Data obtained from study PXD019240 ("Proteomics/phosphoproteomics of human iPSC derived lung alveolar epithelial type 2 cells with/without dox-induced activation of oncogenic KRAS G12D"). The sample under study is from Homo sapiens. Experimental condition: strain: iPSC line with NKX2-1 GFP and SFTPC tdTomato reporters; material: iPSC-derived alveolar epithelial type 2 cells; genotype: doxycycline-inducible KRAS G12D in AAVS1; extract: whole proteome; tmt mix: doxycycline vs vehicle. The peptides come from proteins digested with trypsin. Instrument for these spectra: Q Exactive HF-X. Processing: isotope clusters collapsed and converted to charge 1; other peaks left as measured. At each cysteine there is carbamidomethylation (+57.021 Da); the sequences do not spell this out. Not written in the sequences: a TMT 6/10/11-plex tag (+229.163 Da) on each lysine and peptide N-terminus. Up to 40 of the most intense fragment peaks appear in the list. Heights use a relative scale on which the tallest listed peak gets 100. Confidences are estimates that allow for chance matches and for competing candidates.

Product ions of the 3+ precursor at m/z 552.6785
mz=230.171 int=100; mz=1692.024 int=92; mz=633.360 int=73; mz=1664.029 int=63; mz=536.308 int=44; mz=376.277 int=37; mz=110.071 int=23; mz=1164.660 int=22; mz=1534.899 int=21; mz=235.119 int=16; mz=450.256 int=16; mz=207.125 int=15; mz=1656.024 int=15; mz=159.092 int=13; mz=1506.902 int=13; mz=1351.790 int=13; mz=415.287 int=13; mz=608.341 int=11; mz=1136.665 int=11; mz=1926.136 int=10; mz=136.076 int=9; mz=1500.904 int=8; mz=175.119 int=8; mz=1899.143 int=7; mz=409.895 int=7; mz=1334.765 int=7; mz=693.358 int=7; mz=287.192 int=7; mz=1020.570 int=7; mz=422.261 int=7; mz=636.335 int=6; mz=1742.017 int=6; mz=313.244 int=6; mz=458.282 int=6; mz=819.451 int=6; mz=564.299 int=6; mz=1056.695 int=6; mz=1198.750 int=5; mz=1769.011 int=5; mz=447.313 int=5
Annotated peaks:
175.12 y1
1198.75 y8
458.28 b2
1656.02 precursor
230.17 whole tag
Top candidate: LDIPKQSIQR [possible]